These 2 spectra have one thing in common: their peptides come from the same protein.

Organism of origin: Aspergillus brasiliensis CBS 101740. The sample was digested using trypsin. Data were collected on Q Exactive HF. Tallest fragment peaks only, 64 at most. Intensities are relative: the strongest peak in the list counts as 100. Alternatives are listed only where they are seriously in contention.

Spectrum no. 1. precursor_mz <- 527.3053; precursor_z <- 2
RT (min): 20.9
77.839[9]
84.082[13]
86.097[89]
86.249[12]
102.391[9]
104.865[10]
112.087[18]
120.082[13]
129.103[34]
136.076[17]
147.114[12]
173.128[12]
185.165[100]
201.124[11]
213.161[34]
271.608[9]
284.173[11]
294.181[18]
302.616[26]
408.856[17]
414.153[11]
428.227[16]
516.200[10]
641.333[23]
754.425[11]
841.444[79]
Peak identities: 147.114 y1+; 284.173 y2+; 428.227 y4+; 641.333 y6+; 754.425 y7+; 213.161 b2+; 129.103 y1-H2O+; 185.165 a2+; 173.128 internal IS-CO; 201.124 internal IS; 84.082 imm. K-NH3; 86.097 imm. L/I
Peptide call: VISINVSGHK - 99%

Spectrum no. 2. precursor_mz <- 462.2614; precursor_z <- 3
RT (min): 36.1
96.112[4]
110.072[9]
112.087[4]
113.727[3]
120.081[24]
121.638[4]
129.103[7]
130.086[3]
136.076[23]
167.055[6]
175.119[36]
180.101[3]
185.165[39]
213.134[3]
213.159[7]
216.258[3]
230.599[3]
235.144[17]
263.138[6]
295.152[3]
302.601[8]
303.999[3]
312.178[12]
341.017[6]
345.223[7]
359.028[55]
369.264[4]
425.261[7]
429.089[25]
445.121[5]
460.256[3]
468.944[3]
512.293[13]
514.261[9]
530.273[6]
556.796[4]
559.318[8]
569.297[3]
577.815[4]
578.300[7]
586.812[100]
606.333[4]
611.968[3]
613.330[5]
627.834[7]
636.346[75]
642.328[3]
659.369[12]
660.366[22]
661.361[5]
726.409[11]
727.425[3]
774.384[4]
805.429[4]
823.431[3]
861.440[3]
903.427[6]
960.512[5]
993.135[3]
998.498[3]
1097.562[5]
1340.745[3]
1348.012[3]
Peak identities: 175.119 y1+; 312.178 y2+; 425.261 y3+; 213.134 y3++; 512.293 y4+; 659.369 y5+; 774.384 y6+; 903.427 y7+; 530.273 y8++; 586.812 y9++; 636.346 y10++; 213.159 b2+; 726.409 b6+; 960.512 b8+; 295.152 y2-NH3+; 642.328 y5-NH3+; 578.300 y9-NH3++; 627.834 y10-NH3++; 185.165 a2+; 514.261 internal LRED; 110.072 imm. H; 112.087 imm. R-NH3; 120.081 imm. F
Peptide call: IVLREDFSLHR - 99%

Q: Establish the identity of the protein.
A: Glutamate decarboxylase (ASPBRDRAFT_46120, A0A1L9UAY6).

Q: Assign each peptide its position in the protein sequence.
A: VISINVSGHK (283-292), IVLREDFSLHR (437-447).

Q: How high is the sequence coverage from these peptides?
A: 21 out of 509 residues (4%).